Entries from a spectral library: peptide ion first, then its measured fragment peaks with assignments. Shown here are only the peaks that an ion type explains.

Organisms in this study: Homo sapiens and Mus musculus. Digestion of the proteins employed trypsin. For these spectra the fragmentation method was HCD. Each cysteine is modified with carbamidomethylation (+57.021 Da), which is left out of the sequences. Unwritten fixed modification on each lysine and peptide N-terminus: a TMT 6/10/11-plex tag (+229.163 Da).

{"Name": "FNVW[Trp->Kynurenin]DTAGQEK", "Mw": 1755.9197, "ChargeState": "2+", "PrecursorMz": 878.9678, "mzs": [186.1231,214.1183,230.1696,306.1074,349.2436,376.2751,377.2382,463.2866,487.3080,491.2811,505.3177,562.3546,590.3488,616.3521,633.3759,690.3970,752.4277,761.4337,780.4229,844.4668,862.4807,869.9600,870.4529,895.4491,968.4984,977.5088,996.4952,1039.5397,1049.5294,1067.5298,1124.5551,1149.5724,1167.5796,1224.6132,1252.6121,1266.6471,1380.6917,1381.6598], "intensities": [0.02,0.02,1.00,0.02,0.19,0.31,0.24,0.08,0.02,0.33,0.15,0.15,0.12,0.02,0.06,0.20,0.11,0.10,0.07,0.02,0.23,0.03,0.06,0.34,0.03,0.08,0.10,0.02,0.02,0.07,0.05,0.02,0.08,0.03,0.05,0.03,0.06,0.05], "assignment": ["NV-28 internal","NV internal","whole tag","W[Trp->Kynurenin]D internal","a1","y1","b1","a2","y2-18","b2","y2","a3","b3","y3-17","y3","y4","a4","y5","b4","y6-18","y6","p-18^2","p-17^2","b5","a6","y7","b6","a7","b7-18","b7","b8","y8-18","y8","a9","b9","y9","y10","b10"]}
Chance of being right: 0.90

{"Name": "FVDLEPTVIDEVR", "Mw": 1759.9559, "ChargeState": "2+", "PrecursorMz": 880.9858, "mzs": [158.0923,171.1128,175.1187,181.0967,199.1078,201.1234,229.1178,230.1699,245.0765,257.1605,274.1872,280.1653,298.1757,349.2433,358.1599,377.2383,385.2189,403.2296,448.3120,476.3064,501.2262,518.2549,526.2885,591.3333,631.3361,655.3312,704.4165,730.4009,805.4634,833.4594,871.9772,911.4762,928.5069,1013.5504,1031.5576,1039.5448,1057.5444,1102.6298,1112.6202,1130.6240,1170.6320,1243.7137,1268.6237,1285.6614,1358.7417,1384.7273,1487.7766], "intensities": [0.07,0.04,0.37,0.08,0.05,0.05,0.05,0.66,0.03,0.10,0.54,0.05,0.05,0.30,0.05,0.55,0.06,0.67,0.10,0.22,0.05,0.07,0.09,1.00,0.04,0.05,0.27,0.04,0.13,0.84,0.05,0.05,0.66,0.10,0.17,0.05,0.12,0.04,0.05,0.09,0.57,0.03,0.04,0.27,0.10,0.23,0.06], "assignment": ["y1-17","PT-28 internal","y1","PT-18 internal","PT internal","TV internal","DL internal","whole tag","DE internal","y2-17","y2","PTV-18 internal","PTV internal","a1","DLE internal","b1","y3-18","y3","a2","b2","y4-17","y4","PTVID internal","b3","y5","PTVIDE internal","b4","y6","a5","b5","p-18^2","y8-17","y8","b7-18","b7","y9-18","y9","a8","b8-18","b8","y10","b9","y11-17","y11","b10","y12","b11"]}
Chance of being right: 0.99

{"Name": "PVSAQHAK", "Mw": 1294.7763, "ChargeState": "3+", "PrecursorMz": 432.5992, "mzs": [110.0709,230.1696,292.6874,348.2017,376.2750,425.2422,447.3119,513.3215,684.4216,712.4197], "intensities": [0.41,0.47,0.21,0.03,0.50,0.07,1.00,0.12,0.08,0.16], "assignment": ["immonium H","whole tag","y3^2","y4-17^2","y1","b6^2","y2","b3","a5","b5"]}
Chance of being right: 0.98